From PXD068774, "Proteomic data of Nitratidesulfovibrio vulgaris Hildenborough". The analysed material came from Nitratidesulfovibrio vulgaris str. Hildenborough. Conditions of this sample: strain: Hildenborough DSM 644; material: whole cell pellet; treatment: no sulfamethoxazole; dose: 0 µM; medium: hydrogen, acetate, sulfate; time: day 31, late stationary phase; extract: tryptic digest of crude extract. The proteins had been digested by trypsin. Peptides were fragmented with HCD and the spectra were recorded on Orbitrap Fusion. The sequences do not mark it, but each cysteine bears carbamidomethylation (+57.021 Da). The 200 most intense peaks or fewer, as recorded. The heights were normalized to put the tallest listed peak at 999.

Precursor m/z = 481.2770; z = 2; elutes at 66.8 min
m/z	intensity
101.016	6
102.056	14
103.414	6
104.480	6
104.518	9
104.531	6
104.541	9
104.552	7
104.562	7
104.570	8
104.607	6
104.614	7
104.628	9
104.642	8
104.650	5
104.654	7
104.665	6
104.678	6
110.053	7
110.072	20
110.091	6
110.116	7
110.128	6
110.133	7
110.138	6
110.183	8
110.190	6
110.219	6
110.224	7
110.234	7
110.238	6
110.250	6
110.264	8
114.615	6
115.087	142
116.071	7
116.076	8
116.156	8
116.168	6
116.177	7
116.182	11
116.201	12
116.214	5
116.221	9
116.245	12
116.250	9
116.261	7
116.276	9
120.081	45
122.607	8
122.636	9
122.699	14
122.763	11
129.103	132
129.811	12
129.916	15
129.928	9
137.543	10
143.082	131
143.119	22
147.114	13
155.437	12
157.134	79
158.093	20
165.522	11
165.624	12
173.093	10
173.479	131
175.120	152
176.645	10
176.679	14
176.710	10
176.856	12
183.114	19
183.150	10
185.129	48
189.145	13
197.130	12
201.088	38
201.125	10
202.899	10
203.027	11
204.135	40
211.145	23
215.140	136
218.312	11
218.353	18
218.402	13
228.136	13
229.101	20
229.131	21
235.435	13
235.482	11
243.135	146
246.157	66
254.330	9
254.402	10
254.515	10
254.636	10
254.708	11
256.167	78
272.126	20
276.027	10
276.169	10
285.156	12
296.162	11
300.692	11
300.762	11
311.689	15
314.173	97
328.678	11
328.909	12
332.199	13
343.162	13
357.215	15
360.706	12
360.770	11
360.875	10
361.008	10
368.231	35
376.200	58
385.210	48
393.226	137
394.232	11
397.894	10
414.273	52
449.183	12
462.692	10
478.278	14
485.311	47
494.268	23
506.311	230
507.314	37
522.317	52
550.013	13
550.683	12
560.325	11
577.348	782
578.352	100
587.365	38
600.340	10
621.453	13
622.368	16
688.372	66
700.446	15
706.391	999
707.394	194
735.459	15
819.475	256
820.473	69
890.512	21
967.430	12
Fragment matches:
102.056 → imm(E)
115.087 → a(2)
120.081 → imm(F)
143.082 → b(2)
157.134 → AI-CO internal
158.093 → y(1)-NH3
173.093 → EA-CO internal
175.120 → y(1)
185.129 → AI internal
201.088 → EA internal
215.140 → IE-CO internal
229.131 → y(2)-NH3
243.135 → IE internal
246.157 → y(2)
256.167 → b(3)
296.162 → AIE-H2O internal
314.173 → AIE internal
332.199 → ALF internal
357.215 → a(4)
376.200 → y(3)-NH3
385.210 → b(4)
393.226 → y(3)
394.232 → y(3) 13C
506.311 → y(4)
507.314 → y(4) 13C
560.325 → y(5)-NH3
577.348 → y(5)
578.352 → y(5) 13C
706.391 → y(6)
707.394 → y(6) 13C
819.475 → y(7)
820.473 → y(7) 13C
890.512 → y(8)
Top hit: AAIEALFAR 99%
Modifications: none
Formula: C44H72N12O12
Monoisotopic mass: 960.5393 Da
Precursor error: +0.2 ppm
Matched intensity: 71%
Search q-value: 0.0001
Source protein: Uncharacterized protein (DVU_2427, Q729C4)
Residues: 201-209
Organism: Nitratidesulfovibrio vulgaris
Precursor neutral mass: 960.539 Da
Order not shown by the fragments: none
Likely co-fragmented peptide: AGVLHAPLGK/2 at m/z 481.79, with y(1) 147.114, y(2) 204.135, b(3) 228.136, y(4) 414.273, b(5) 478.278, y(5) 485.311, y(6) 622.368, y(7) 735.459